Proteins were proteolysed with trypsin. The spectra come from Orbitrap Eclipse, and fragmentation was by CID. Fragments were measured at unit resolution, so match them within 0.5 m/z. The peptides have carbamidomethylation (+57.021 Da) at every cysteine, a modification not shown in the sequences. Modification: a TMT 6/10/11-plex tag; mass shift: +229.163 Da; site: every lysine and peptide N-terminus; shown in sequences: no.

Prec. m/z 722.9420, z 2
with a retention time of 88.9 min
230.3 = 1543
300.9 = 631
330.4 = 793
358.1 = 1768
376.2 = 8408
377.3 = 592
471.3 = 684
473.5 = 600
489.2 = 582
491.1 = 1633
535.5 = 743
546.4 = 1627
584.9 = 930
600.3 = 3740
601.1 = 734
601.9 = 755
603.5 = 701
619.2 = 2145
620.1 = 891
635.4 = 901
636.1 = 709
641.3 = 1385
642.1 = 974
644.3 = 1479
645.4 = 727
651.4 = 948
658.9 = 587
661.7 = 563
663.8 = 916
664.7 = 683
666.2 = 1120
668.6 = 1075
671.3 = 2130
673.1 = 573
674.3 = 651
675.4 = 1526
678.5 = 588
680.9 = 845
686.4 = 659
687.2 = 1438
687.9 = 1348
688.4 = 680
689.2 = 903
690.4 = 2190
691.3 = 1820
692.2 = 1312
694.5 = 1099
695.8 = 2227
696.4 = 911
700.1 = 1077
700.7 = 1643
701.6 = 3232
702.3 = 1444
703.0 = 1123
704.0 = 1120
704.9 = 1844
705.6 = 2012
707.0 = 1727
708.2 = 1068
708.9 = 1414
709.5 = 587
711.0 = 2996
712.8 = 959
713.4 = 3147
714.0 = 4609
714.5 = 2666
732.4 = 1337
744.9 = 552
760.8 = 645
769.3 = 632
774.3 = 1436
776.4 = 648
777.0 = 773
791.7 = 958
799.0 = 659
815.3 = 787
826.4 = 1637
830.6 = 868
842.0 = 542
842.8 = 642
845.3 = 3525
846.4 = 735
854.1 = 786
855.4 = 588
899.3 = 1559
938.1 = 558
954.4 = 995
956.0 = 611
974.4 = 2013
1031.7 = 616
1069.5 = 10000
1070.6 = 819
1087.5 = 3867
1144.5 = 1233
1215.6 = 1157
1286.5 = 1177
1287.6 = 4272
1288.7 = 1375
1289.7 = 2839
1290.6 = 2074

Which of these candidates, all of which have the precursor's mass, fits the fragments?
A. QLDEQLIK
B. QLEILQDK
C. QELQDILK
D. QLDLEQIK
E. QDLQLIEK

Candidate B: QLEILQDK. Matched b and y ions stand at 7 for A, 14 for B, 7 for C, 7 for D and 6 for E.

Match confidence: 0.99
Fragment ions: 376.2 -> y1, 491.1 -> y2, 619.2 -> y3, 732.4 -> y4, 845.3 -> y5, 974.4 -> y6, 1087.5 -> y7, 358.1 -> b1, 471.3 -> b2, 600.3 -> b3, 713.4 -> b4, 826.4 -> b5, 954.4 -> b6, 1069.5 -> b7, 696.4 -> b4-NH3, 714.0 -> p-H2O++, 377.3 -> y1 M+1, 620.1 -> y3 M+1, 846.4 -> y5 M+1